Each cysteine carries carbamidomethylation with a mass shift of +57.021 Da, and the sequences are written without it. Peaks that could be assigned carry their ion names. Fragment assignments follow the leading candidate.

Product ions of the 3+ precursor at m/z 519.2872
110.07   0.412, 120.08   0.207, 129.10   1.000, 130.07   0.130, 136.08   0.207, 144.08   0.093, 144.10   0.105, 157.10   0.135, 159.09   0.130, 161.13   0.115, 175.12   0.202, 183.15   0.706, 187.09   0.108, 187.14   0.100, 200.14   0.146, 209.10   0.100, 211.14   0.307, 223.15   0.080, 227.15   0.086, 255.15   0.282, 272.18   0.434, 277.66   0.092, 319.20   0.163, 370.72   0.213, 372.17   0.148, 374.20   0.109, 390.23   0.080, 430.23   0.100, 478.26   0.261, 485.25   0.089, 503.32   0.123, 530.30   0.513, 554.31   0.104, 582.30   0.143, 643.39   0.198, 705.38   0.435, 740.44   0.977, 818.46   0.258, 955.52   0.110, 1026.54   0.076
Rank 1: no reliable match

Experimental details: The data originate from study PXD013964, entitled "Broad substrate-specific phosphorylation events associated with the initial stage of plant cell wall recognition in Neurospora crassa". Sample species: Neurospora crassa. Sample conditions: strain: FGSC 2489; genotype: wild type; medium: Vogel's salts, pre-grown on 2% sucrose; treatment: glucomannodextrins; dose: 2 mM; time: 2 minute. Digest: trypsin. Acquisition instrument: Q Exactive.